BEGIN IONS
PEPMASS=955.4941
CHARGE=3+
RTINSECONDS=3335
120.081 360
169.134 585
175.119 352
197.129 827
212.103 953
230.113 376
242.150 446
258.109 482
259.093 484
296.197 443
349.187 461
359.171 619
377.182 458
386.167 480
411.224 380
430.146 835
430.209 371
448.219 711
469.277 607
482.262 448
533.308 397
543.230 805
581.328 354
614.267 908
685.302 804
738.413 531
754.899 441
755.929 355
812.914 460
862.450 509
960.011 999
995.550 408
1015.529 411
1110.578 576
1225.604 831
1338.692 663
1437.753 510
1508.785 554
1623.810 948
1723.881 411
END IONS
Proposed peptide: ASAFALQEQPVVN[Deamidated]AVIDDTTKEVVYR (very likely, 90%)
Modifications: deamidation on N13; Chemical formula: C127H202N32O43; Theoretical neutral mass: 2863.4604 Da; Organism: Homo sapiens; Precursor neutral mass: 2863.460 Da
Fragment assignments: 175.12 (y1) | 995.55 (y8) | 1110.58 (y9) | 1225.60 (y10) | 1338.69 (y11) | 1437.75 (y12) | 1508.79 (y13) | 754.90 (y13^2) | 1623.81 (y14) | 960.01 (y17^2) | 230.11 (b3) | 377.18 (b4) | 448.22 (b5) | 1015.53 (y18-NH3^2) | 212.10 (b3-H2O) | 359.17 (b4-H2O) | 430.21 (b5-H2O) | 349.19 (a4) | 169.13 (int. PV-CO) | 197.13 (int. PV) | 242.15 (int. LQ) | 258.11 (int. QE) | 296.20 (int. PVV) | 386.17 (int. QEQ) | 411.22 (int. PVVN[Deamidated]) | 482.26 (int. PVVN[Deamidated]A) | 581.33 (int. PVVN[Deamidated]AV) | 120.08 (immonium F)

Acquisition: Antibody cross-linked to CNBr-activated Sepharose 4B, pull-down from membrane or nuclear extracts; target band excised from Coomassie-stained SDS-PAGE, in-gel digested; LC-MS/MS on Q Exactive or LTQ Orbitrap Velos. Protein digestion was performed with trypsin. MS2 fragmentation method: HCD.